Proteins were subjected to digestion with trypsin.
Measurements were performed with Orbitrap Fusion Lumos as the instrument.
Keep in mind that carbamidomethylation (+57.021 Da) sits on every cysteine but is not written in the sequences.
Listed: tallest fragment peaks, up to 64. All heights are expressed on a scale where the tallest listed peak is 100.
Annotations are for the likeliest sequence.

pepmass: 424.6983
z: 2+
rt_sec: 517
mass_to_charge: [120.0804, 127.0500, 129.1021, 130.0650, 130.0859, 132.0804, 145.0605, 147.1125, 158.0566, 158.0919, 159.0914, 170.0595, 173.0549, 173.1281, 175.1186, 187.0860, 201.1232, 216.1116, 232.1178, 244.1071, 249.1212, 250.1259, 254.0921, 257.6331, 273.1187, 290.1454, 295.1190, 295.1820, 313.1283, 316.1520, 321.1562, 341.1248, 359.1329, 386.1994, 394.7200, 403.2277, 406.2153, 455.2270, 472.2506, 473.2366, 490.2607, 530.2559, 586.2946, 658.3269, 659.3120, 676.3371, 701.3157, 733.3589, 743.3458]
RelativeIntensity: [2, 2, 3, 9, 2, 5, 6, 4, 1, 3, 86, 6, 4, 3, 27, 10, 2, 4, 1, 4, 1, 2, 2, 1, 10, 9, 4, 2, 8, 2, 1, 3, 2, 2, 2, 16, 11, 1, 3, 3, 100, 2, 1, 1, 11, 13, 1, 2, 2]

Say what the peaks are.
175.1186  y1
290.1454  y2
403.2277  y3
490.2607  y4
676.3371  y5
733.3589  y6
173.0549  b2
359.1329  b3
158.0919  y1-NH3
273.1187  y2-NH3
386.1994  y3-NH3
472.2506  y4-H2O
473.2366  y4-NH3
658.3269  y5-H2O
659.3120  y5-NH3
341.1248  b3-H2O
145.0605  a2
173.1281  internal SL-CO
201.1232  internal SL
216.1116  internal GW-CO
244.1071  internal GW
159.0914  Imm-W

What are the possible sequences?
{"DGWSLDR": "99%"}

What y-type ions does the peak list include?
y1, y2, y3, y4, y5 and y6.

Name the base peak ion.
m/z 490.2607 corresponds to y4, i.e. the last 4 residues (SLDR), charge 1+.

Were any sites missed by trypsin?
Missed sites: 0.